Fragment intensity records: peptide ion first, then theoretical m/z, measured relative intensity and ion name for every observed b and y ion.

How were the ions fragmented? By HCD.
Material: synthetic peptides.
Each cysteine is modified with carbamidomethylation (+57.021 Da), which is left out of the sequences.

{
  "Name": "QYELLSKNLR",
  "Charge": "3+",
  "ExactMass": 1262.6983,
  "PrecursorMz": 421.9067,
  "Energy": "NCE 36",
  "mz_array": [175.119, 265.674, 288.203, 292.129, 309.190, 365.732, 402.246, 421.172, 422.274, 486.795, 530.341, 617.373, 730.457, 843.541, 972.584],
  "intensity_array": [25, 6, 13, 1, 18, 14, 55, 2, 5, 2, 31, 100, 31, 5, 1],
  "ann": ["y1", "y4^2", "y2", "b2", "y5^2", "y6^2", "y3", "b3", "y7^2", "y8^2", "y4", "y5", "y6", "y7", "y8"]
}

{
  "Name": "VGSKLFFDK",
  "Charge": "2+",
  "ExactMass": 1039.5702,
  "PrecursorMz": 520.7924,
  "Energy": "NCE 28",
  "mz_array": [147.113, 157.097, 244.129, 262.140, 372.224, 399.231, 409.208, 442.747, 471.258, 485.308, 556.277, 632.377, 669.361, 779.445, 797.456, 884.488, 894.472, 941.509],
  "intensity_array": [41, 17, 9, 24, 8, 7, 17, 33, 100, 14, 31, 13, 41, 11, 14, 23, 23, 52],
  "ann": ["y1", "b2", "b3", "y2", "b4", "y6^2", "y3", "y7^2", "y8^2", "b5", "y4", "b6", "y5", "b7", "y6", "y7", "b8", "y8"]
}

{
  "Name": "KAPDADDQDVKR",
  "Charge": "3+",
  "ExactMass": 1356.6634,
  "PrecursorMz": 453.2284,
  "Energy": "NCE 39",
  "mz_array": [175.119, 200.139, 201.645, 303.214, 380.701, 402.282, 412.219, 438.215, 473.733, 483.256, 517.309, 531.247, 579.773, 598.283, 645.368, 713.310, 760.395, 875.422, 946.459, 1061.486],
  "intensity_array": [100, 17, 19, 38, 10, 64, 7, 12, 10, 2, 45, 10, 14, 7, 55, 7, 48, 33, 57, 64],
  "ann": ["y1", "b2", "y3^2", "y2", "y6^2", "y3", "b4", "y7^2", "y8^2", "b5", "y4", "y9^2", "y10^2", "b6", "y5", "b7", "y6", "y7", "y8", "y9"]
}

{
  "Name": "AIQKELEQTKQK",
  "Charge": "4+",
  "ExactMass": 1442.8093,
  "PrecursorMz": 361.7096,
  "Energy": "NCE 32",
  "mz_array": [147.113, 185.128, 252.661, 275.171, 316.690, 377.884, 381.211, 403.266, 437.753, 502.275, 504.314, 566.322, 570.325, 632.373, 761.415, 874.499, 1003.542],
  "intensity_array": [58, 30, 6, 75, 11, 4, 17, 55, 23, 19, 100, 25, 9, 45, 49, 25, 23],
  "ann": ["y1", "b2", "y4^2", "y2", "y5^2", "y9^3", "y6^2", "y3", "y7^2", "y8^2", "y4", "y9^2", "b5", "y5", "y6", "y7", "y8"]
}

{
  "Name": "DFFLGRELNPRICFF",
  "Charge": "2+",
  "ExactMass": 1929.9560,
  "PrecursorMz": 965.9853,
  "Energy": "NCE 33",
  "mz_array": [166.086, 263.103, 313.155, 410.171, 473.185, 523.255, 580.277, 586.269, 673.354, 676.351, 704.861, 729.896, 736.378, 742.370, 761.403, 809.912, 834.938, 839.423, 865.420, 883.446, 908.472, 953.466, 978.504, 1066.550, 1092.547, 1195.593],
  "intensity_array": [5, 28, 8, 23, 6, 3, 2, 4, 13, 3, 3, 2, 4, 1, 5, 3, 14, 21, 5, 5, 100, 9, 6, 9, 18, 7],
  "ann": ["y1", "b2", "y2", "b3", "y3", "b4", "b5", "y4", "b11^2", "y10^2", "y11^2", "b12^2", "b6", "y5", "y12^2", "b13^2", "y13^2", "y6", "b7", "b14^2", "y14^2", "y7", "b8", "y8", "b9", "y9"]
}

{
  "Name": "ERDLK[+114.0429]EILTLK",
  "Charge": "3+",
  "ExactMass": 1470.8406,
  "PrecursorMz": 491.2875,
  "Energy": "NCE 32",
  "mz_array": [147.113, 237.668, 260.197, 286.151, 294.210, 361.245, 378.704, 401.178, 443.225, 474.329, 479.800, 499.767, 514.262, 536.342, 587.413, 716.455, 756.400, 885.442, 958.593, 998.527, 1212.658],
  "intensity_array": [42, 1, 36, 7, 2, 58, 11, 63, 8, 86, 6, 7, 54, 4, 74, 100, 11, 22, 4, 7, 2],
  "ann": ["y1", "y4^2", "y2", "b2", "y5^2", "y3", "b5^2", "b3", "b6^2", "y4", "y7^2", "b7^2", "b4", "y8^2", "y5", "y6", "b5", "b6", "y7", "b7", "b9"]
}

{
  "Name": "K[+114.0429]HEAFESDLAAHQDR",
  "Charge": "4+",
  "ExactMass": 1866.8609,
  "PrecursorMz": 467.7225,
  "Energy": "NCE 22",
  "mz_array": [175.119, 255.127, 278.135, 290.646, 309.154, 313.654, 338.165, 349.172, 364.180, 380.204, 381.179, 391.184, 405.714, 418.204, 428.701, 430.202, 463.228, 472.217, 506.744, 509.247, 529.731, 542.582, 555.263, 571.265, 580.284, 586.273, 626.300, 644.799, 680.318, 697.338, 727.352, 744.839, 813.369, 856.395],
  "intensity_array": [5, 5, 5, 8, 3, 7, 12, 8, 12, 2, 4, 4, 23, 5, 20, 8, 44, 3, 100, 3, 8, 17, 9, 56, 12, 10, 9, 24, 8, 6, 8, 9, 3, 2],
  "ann": ["y1", "b3^2", "y4^2", "b4^2", "y8^3", "y5^2", "y9^3", "y6^2", "b5^2", "b2", "y10^3", "b9^3", "y7^2", "y3", "b6^2", "y11^3", "y8^2", "b7^2", "y9^2", "b3", "b8^2", "y14^3", "y4", "y10^2", "b4", "b9^2", "y5", "y11^2", "y12^2", "y6", "b5", "y13^2", "y14^2", "b6"]
}

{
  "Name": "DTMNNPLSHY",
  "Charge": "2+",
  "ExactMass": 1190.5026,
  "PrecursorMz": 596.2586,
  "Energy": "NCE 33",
  "mz_array": [182.081, 217.082, 308.658, 319.140, 348.122, 406.172, 462.165, 488.221, 519.256, 576.208, 616.309, 730.352, 844.395, 975.435],
  "intensity_array": [9, 34, 2, 45, 3, 42, 4, 2, 10, 5, 100, 29, 42, 23],
  "ann": ["y1", "b2", "y5^2", "y2", "b3", "y3", "b4", "y8^2", "y4", "b5", "y5", "y6", "y7", "y8"]
}

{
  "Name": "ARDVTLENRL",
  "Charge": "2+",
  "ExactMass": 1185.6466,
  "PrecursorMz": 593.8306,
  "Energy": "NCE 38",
  "mz_array": [228.146, 288.203, 343.172, 402.246, 442.241, 528.283, 531.289, 543.289, 558.312, 644.373, 656.373, 745.420, 785.415, 844.489, 899.458, 959.516],
  "intensity_array": [29, 6, 47, 82, 18, 35, 35, 41, 6, 29, 59, 76, 100, 53, 35, 71],
  "ann": ["b2", "y2", "b3", "y3", "b4", "b9^2", "y4", "b5", "y9^2", "y5", "b6", "y6", "b7", "y7", "b8", "y8"]
}

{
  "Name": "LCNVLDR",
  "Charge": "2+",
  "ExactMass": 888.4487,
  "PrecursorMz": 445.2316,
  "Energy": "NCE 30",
  "mz_array": [175.119, 274.122, 290.146, 388.165, 388.690, 403.230, 487.233, 502.298, 600.317, 616.341, 776.372],
  "intensity_array": [21, 20, 9, 5, 11, 23, 2, 20, 3, 100, 56],
  "ann": ["y1", "b2", "y2", "b3", "y6^2", "y3", "b4", "y4", "b5", "y5", "y6"]
}

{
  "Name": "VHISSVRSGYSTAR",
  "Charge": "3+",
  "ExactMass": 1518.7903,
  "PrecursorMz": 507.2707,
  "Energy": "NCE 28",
  "mz_array": [175.119, 237.135, 350.219, 542.281, 585.797, 642.339, 710.868, 741.353],
  "intensity_array": [2, 27, 6, 3, 40, 100, 5, 1],
  "ann": ["y1", "b2", "b3", "y10^2", "y11^2", "y12^2", "y13^2", "y7"]
}

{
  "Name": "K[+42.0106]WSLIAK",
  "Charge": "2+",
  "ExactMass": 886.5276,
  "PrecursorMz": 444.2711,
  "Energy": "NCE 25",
  "mz_array": [147.113, 218.150, 331.234, 357.192, 531.350, 557.308, 670.392, 717.429, 741.429],
  "intensity_array": [21, 32, 11, 29, 100, 9, 8, 42, 4],
  "ann": ["y1", "y2", "y3", "b2", "y5", "b4", "b5", "y6", "b6"]
}

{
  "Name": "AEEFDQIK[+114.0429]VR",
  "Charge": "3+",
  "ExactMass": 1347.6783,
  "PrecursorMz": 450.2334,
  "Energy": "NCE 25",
  "mz_array": [175.119, 201.087, 274.187, 330.130, 436.751, 477.198, 510.285, 516.325, 574.807, 592.225, 629.409, 720.284, 757.468, 872.495],
  "intensity_array": [31, 52, 44, 11, 7, 7, 19, 100, 22, 11, 40, 13, 13, 27],
  "ann": ["y1", "b2", "y2", "b3", "y6^2", "b4", "y7^2", "y3", "y8^2", "b5", "y4", "b6", "y5", "y6"]
}